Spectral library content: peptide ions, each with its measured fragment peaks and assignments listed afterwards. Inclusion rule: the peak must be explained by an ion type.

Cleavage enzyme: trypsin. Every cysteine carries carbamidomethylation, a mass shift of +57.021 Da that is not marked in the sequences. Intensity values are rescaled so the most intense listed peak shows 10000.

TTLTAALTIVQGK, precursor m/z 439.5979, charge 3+
m/z 101.071, h 837, annotation imm Q
m/z 129.102, h 2485, annotation y1-18
m/z 130.086, h 2969, annotation y1-17
m/z 145.097, h 1483, annotation internal TA-28
m/z 147.113, h 941, annotation y1
m/z 157.133, h 481, annotation internal AL-28
m/z 173.092, h 1436, annotation internal TA
m/z 175.108, h 2666, annotation a2
m/z 185.092, h 1067, annotation b2-18
m/z 185.128, h 418, annotation internal AL
m/z 185.165, h 859, annotation internal IV-28
m/z 186.087, h 373, annotation internal QG
m/z 186.124, h 524, annotation y2-18
m/z 187.107, h 366, annotation y2-17
m/z 187.144, h 7065, annotation internal TL-28
m/z 197.128, h 1721, annotation internal TL-18
m/z 203.102, h 2035, annotation b2
m/z 204.134, h 3940, annotation y2
m/z 213.159, h 703, annotation internal IV
m/z 215.139, h 3718, annotation internal TL
m/z 226.118, h 429, annotation internal TAA-18
m/z 228.134, h 1433, annotation internal VQ
m/z 244.129, h 1148, annotation internal TAA
m/z 268.165, h 1477, annotation internal LTA-18
m/z 272.675, h 385, annotation y5^2
m/z 285.155, h 394, annotation internal VQG
m/z 286.175, h 764, annotation internal LTA
m/z 298.176, h 1401, annotation b3-18
m/z 314.182, h 2363, annotation y3-18
m/z 314.206, h 493, annotation internal TIV
m/z 315.166, h 3330, annotation y3-17
m/z 332.192, h 3801, annotation y3
m/z 341.216, h 578, annotation internal IVQ
m/z 357.212, h 842, annotation internal LTAA
m/z 370.736, h 421, annotation y7-18^2
m/z 399.222, h 569, annotation b4-18
m/z 406.254, h 619, annotation y8-18^2
m/z 431.260, h 10000, annotation y4
m/z 442.268, h 481, annotation y9-17^2
m/z 470.260, h 952, annotation b5-18
m/z 488.273, h 513, annotation b5
m/z 541.297, h 2070, annotation b6-18
m/z 544.344, h 3989, annotation y5
m/z 559.307, h 1088, annotation b6
m/z 645.392, h 5044, annotation y6
m/z 654.384, h 348, annotation b7-18
m/z 740.465, h 908, annotation y7-18
m/z 758.475, h 690, annotation y7
m/z 811.500, h 1146, annotation y8-18
m/z 829.511, h 364, annotation y8
m/z 882.538, h 1108, annotation y9-18
m/z 900.551, h 383, annotation y9
m/z 983.582, h 464, annotation y10-18
Posterior probability: 0.99

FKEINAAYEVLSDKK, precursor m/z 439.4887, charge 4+
m/z 102.055, h 920, annotation imm E
m/z 120.081, h 6997, annotation imm F
m/z 129.102, h 5840, annotation y1-18
m/z 129.594, h 336, annotation y2-17^2
m/z 130.086, h 1295, annotation y1-17
m/z 136.076, h 10000, annotation imm Y
m/z 147.113, h 2209, annotation y1
m/z 173.128, h 952, annotation internal LS-28
m/z 183.113, h 772, annotation internal LS-18
m/z 185.165, h 837, annotation internal VL-28
m/z 201.123, h 1357, annotation internal LS
m/z 207.113, h 2073, annotation internal AY-28
m/z 213.159, h 417, annotation internal VL
m/z 228.135, h 369, annotation internal IN
m/z 229.119, h 705, annotation internal EV
m/z 235.108, h 1737, annotation internal AY
m/z 244.129, h 726, annotation internal DK
m/z 257.197, h 479, annotation y2-18
m/z 265.118, h 2463, annotation internal YE-28
m/z 275.207, h 3315, annotation y2
m/z 276.170, h 917, annotation b2
m/z 293.113, h 3220, annotation internal YE
m/z 308.160, h 479, annotation b5-17^2
m/z 313.150, h 457, annotation internal SDK-18
m/z 331.161, h 587, annotation internal SDK
m/z 364.149, h 639, annotation internal AYE
m/z 390.234, h 762, annotation y3
m/z 392.181, h 621, annotation internal YEV
m/z 400.728, h 1003, annotation y7-18^2
m/z 405.213, h 751, annotation b3
m/z 459.255, h 402, annotation y4-18
m/z 477.266, h 4033, annotation y4
m/z 490.302, h 420, annotation a4
m/z 491.266, h 686, annotation y8^2
m/z 518.297, h 443, annotation b4
m/z 526.784, h 439, annotation y9^2
m/z 572.339, h 391, annotation y5-18
m/z 590.349, h 3306, annotation y5
m/z 615.314, h 345, annotation b5-17
m/z 632.339, h 446, annotation b5
m/z 689.418, h 3081, annotation y6
m/z 703.370, h 1218, annotation b6
m/z 757.387, h 483, annotation b7-17
m/z 774.415, h 748, annotation b7
m/z 800.447, h 663, annotation y7-18
m/z 818.462, h 1840, annotation y7
m/z 981.522, h 426, annotation y8
Posterior probability: 0.99

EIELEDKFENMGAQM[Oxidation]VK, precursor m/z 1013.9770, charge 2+
m/z 102.055, h 501, annotation a1
m/z 129.066, h 409, annotation internal GA
m/z 129.102, h 2396, annotation y1-18
m/z 130.086, h 1076, annotation y1-17
m/z 147.113, h 1464, annotation y1
m/z 215.139, h 6077, annotation a2
m/z 225.123, h 3016, annotation b2-18
m/z 243.133, h 5432, annotation b2
m/z 244.128, h 436, annotation internal DK
m/z 246.180, h 1164, annotation y2
m/z 257.125, h 351, annotation internal GAQ
m/z 329.218, h 1349, annotation y3-64
m/z 354.165, h 4203, annotation b3-18
m/z 358.160, h 1031, annotation internal LED
m/z 372.176, h 6877, annotation b3
m/z 393.216, h 1882, annotation y3
m/z 467.249, h 1563, annotation b4-18
m/z 485.259, h 1242, annotation b4
m/z 486.255, h 373, annotation internal LEDK
m/z 487.201, h 537, annotation internal ELED
m/z 503.266, h 425, annotation y4-18
m/z 504.247, h 517, annotation y4-17
m/z 521.273, h 400, annotation y4
m/z 585.334, h 1752, annotation y6-64
m/z 592.310, h 380, annotation y5
m/z 614.300, h 1204, annotation b5
m/z 649.331, h 2286, annotation y6
m/z 649.814, h 642, annotation y11^2
m/z 707.326, h 1096, annotation y12^2
m/z 716.371, h 1126, annotation y7-64
m/z 729.330, h 621, annotation b6
m/z 780.370, h 1196, annotation y7
m/z 796.389, h 1560, annotation y14-64^2
m/z 828.388, h 1757, annotation y14^2
m/z 830.416, h 1952, annotation y8-64
m/z 857.423, h 365, annotation b7
m/z 883.903, h 395, annotation y15-18^2
m/z 894.413, h 1842, annotation y8
m/z 959.461, h 2055, annotation y9-64
m/z 981.976, h 10000, annotation prec-64^2
m/z 986.481, h 1386, annotation b8-18
m/z 1004.484, h 1461, annotation b8
m/z 1005.469, h 4795, annotation prec-17^2
m/z 1023.461, h 2696, annotation y9
m/z 1106.522, h 3033, annotation y10-64
m/z 1133.533, h 1550, annotation b9
m/z 1170.527, h 3646, annotation y10
m/z 1234.617, h 1774, annotation y11-64
m/z 1247.575, h 1004, annotation b10
m/z 1298.616, h 1388, annotation y11
m/z 1349.643, h 1554, annotation y12-64
m/z 1350.650, h 1650, annotation y12-64+i
m/z 1361.595, h 415, annotation b11-17
m/z 1413.643, h 2016, annotation y12
m/z 1478.684, h 1476, annotation a13
m/z 1506.677, h 431, annotation b13
m/z 1542.683, h 1270, annotation y13
Posterior probability: 0.99

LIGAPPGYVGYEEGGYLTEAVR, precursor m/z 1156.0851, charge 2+
m/z 175.119, h 401, annotation y1
m/z 199.180, h 534, annotation a2
m/z 226.118, h 175, annotation internal GAP
m/z 227.175, h 330, annotation b2
m/z 242.149, h 220, annotation internal IGA
m/z 252.134, h 191, annotation internal PPG
m/z 284.196, h 1158, annotation b3
m/z 318.145, h 105, annotation internal PGY
m/z 327.238, h 324, annotation a4
m/z 339.202, h 318, annotation internal IGAP
m/z 345.224, h 248, annotation y3
m/z 355.233, h 237, annotation b4
m/z 415.196, h 338, annotation internal PPGY
m/z 514.265, h 573, annotation internal PPGYV
m/z 575.314, h 240, annotation y5
m/z 769.422, h 263, annotation b8
m/z 868.492, h 104, annotation b9
m/z 930.437, h 430, annotation y17^2
m/z 965.505, h 473, annotation y9
m/z 970.463, h 200, annotation y18-17^2
m/z 978.967, h 10000, annotation y18^2
m/z 1094.541, h 415, annotation y10
m/z 1223.583, h 330, annotation y11
m/z 1386.647, h 246, annotation y12
m/z 1443.670, h 1310, annotation y13
m/z 1542.744, h 633, annotation y14
m/z 1762.826, h 205, annotation y16
m/z 1859.887, h 542, annotation y17
m/z 1956.929, h 472, annotation y18
Posterior probability: 0.99